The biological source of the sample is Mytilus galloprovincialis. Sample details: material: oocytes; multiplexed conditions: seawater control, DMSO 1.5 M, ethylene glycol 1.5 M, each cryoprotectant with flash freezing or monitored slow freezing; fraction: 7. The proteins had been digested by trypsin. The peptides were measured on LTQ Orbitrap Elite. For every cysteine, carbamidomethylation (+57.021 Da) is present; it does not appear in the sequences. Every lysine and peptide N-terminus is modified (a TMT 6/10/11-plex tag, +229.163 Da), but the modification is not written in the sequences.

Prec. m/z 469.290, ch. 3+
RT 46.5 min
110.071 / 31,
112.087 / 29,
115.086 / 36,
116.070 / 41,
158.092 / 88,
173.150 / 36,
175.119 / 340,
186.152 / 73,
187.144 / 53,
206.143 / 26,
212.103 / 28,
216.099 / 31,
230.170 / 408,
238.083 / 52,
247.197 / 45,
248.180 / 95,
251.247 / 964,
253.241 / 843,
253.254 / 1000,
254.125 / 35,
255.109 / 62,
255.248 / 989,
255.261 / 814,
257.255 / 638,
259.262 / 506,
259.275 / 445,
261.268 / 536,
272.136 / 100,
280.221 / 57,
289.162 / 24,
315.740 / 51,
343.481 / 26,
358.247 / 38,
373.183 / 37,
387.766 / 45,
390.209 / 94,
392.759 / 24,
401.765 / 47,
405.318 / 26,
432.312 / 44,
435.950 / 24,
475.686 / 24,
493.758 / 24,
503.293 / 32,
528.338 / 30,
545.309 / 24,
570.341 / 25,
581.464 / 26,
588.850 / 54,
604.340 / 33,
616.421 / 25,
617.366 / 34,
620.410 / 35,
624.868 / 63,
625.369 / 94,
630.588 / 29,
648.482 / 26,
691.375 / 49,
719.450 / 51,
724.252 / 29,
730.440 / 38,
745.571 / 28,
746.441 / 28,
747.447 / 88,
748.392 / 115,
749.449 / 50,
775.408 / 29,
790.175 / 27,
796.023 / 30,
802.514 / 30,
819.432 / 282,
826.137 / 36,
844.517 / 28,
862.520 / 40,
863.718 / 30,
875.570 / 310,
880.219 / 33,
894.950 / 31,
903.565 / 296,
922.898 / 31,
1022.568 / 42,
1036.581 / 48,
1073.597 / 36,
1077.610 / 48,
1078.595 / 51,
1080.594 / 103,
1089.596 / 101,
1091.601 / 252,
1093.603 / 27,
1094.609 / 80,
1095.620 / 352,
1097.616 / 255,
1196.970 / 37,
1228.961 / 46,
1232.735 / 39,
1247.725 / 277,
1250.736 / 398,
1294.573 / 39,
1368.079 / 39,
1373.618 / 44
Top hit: KAGSTITNR
Probability: 0.90
Could also be: -
Modifications: only the fixed ones | Formula: C54[13C]8H110N16[15N]2O18 | Theoretical neutral mass: 1404.8455 Da | Matched intensity: 18% | Backbone bonds with an ion: 8 of 8 | From protein: Nuclear pore complex protein Nup210 (MGAL_10B008439, A0A8B6F7I0) | Location: 796-804 | Species: Mytilus galloprovincialis | Order not fixed by the main ion series: none
Fragment ions:
y1 +R 175.119
y2 +N 289.162
y3 +T 390.209
y4 +I 503.293
y5 +T 604.340
y6 +S 691.375
y7 +G 748.392
y8 +A 819.432
b3²⁺ +KAG 358.247
b4 +S 802.514
b4²⁺ 401.765
b5 +T 903.565
y1-NH3 158.092
y2-NH3 272.136
y3-NH3 373.183
b4-H2O²⁺ 392.759
a5 875.570
imm(R-NH3) 112.087
whole tag 230.170